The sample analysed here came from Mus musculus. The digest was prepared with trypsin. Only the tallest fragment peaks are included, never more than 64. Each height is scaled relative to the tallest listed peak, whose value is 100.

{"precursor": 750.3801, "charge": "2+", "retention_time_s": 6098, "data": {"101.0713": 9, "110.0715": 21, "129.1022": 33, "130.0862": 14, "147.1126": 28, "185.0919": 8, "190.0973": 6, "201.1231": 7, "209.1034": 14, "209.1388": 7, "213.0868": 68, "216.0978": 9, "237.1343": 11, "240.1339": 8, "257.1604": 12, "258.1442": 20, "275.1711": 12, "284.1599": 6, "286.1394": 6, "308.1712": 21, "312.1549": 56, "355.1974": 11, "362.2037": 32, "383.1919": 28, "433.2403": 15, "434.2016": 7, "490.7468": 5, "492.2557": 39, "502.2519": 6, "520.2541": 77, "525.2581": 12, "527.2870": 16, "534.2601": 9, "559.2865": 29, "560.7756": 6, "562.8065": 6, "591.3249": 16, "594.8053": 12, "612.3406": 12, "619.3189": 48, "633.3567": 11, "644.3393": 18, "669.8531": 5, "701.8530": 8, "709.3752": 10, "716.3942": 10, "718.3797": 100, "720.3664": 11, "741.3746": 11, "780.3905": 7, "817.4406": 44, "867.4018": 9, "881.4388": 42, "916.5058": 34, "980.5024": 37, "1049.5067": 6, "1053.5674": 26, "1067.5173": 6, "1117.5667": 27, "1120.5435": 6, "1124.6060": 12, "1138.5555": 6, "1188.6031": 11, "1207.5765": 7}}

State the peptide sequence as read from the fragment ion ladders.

The 2+ precursor ion, m/z 750.3801, has neutral mass 1498.746 Da.

y series (read from the C-terminus; start 19.018, water plus a proton):
y1 147.1126: +128.0948 = K
y2 275.1711: +128.0585 = Q
y3 362.2037: +87.0326 = S
y4 433.2403: +71.0366 = A
y6 633.3567: +200.1164 = maybe L/I + S, or T + V; order not shown
y7 780.3905: +147.0338 = M(+15.99)
y8 881.4388: +101.0483 = T
y10 1117.5667: +236.1279 = maybe H + V; order not shown
y11 1188.6031: +71.0364 = A
Delta mass, final y ion to intact peptide (MH+): 311.15 = a gap, left open

Series: b; read from: N-terminus; start: a proton (1.007):
b2 213.0868: +212.0795 = maybe D + P; order not shown
b3 312.1549: +99.0681 = V
b4 383.1919: +71.0370 = A
b5 520.2541: +137.0622 = H
b6 619.3189: +99.0648 = V
b7 720.3664: +101.0475 = T
b8 867.4018: +147.0354 = M(+15.99)
b10 1067.5173: +200.1155 = maybe L/I + S, or T + V; order not shown
b11 1138.5555: +71.0382 = A
What remains between the final b ion and the whole peptide (MH+, less water)? 343.19 = a gap, left open

That gives {212.0795}VAHVTM[Oxidation]{200.1155}ASQK; these steps do not settle the rest.

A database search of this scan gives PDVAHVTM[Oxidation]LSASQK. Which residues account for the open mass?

The gap of 212.0795 is PD, calculated 212.080.
The gap of 200.1155 is LS, calculated 200.116.
Calculated mass 1498.745 Da; observed 1498.746 Da.

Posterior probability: 0.99
Fragment annotation: 101.0713 imm. Q | 110.0715 imm. H | 129.1022 y1-H2O | 130.0862 y1-NH3 | 147.1126 y1 | 185.0919 a2 | 201.1231 int. VT | 209.1034 int. AH | 209.1388 int. HV-CO | 213.0868 b2 | 216.0978 int. SQ | 237.1343 int. HV | 257.1604 y2-H2O | 258.1442 y2-NH3 | 275.1711 y2 | 284.1599 a3 | 286.1394 int. DVA | 308.1712 int. VAH | 312.1549 b3 | 355.1974 a4 | 362.2037 y3 | 383.1919 b4 | 433.2403 y4 | 434.2016 b8²⁺ | 490.7468 b9²⁺ | 492.2557 a5 | 520.2541 b5 | 525.2581 b10-H2O²⁺ | 527.2870 y10-CH4SO²⁺ | 534.2601 b10²⁺ | 559.2865 y10²⁺ | 560.7756 b11-H2O²⁺ | 562.8065 y11-CH4SO²⁺ | 591.3249 a6 | 594.8053 y11²⁺ | 612.3406 y12-CH4SO²⁺ | 619.3189 b6 | 633.3567 y6 | 644.3393 y12²⁺ | 669.8531 y13-CH4SO²⁺ | 701.8530 y13²⁺ | 716.3942 y7-CH4SO | 718.3797 prec-CH4SO²⁺ | 720.3664 b7 | 741.3746 prec-H2O²⁺ | 780.3905 y7 | 817.4406 y8-CH4SO | 867.4018 b8 | 881.4388 y8 | 916.5058 y9-CH4SO | 1049.5067 b10-H2O | 1053.5674 y10-CH4SO | 1067.5173 b10 | 1117.5667 y10 | 1120.5435 b11-H2O | 1124.6060 y11-CH4SO | 1138.5555 b11 | 1188.6031 y11 | 1207.5765 b12-H2O